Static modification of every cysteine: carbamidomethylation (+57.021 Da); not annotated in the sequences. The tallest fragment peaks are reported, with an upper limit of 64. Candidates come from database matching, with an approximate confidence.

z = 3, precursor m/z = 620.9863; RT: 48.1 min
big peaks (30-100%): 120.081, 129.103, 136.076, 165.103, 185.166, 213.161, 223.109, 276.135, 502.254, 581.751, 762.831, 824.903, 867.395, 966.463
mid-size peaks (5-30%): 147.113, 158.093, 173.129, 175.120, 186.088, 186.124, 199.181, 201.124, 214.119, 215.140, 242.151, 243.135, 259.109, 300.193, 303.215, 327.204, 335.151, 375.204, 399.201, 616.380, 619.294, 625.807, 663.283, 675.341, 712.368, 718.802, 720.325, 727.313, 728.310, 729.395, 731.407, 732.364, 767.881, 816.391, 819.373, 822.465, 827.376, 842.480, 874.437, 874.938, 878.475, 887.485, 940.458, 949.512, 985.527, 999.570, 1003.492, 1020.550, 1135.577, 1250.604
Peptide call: IVNANVDDAAFDALEKR (99%)
Modifications: none
Calculated mass: 1859.9377 Da
Precursor mass error: -0.4 ppm
Share of listed intensity explained: 40%
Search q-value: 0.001
Specificity: one end was not made by the enzyme
Residues the ladder does not order: A13-E15
Fragment matches: 120.08 is F immonium, 158.09 is y1-NH3+, 175.12 is y1+, 185.17 is a2+, 213.16 is b2+, 303.22 is y2+, 327.20 is b3+, 399.20 is int(VNAN), 616.38 is y5+, 625.81 is y11++, 675.34 is y12++, 731.41 is y6+, 732.36 is y13++, 767.88 is y14++, 816.39 is y15-NH3++, 824.90 is y15++, 874.44 is y16++, 874.94 is y16++ isotope, 878.48 is y7+, 949.51 is y8+, 966.46 is b10-NH3+, 1020.55 is y9+, 1135.58 is y10+, 1250.60 is y11+

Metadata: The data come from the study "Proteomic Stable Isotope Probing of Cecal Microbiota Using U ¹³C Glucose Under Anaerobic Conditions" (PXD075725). Proteomic stable isotope probing was used to identify active members of mouse cecal microbiota that assimilate carbon from glucose. Cecal microbiota were incubated anaerobically in deoxygenated M9 medium with 100% U-13C glucose, and proteins were analysed by metaproteomics to measure 13C incorporation. The protease used was trypsin. Note that the data were acquired on Orbitrap Fusion Lumos with HCD fragmentation.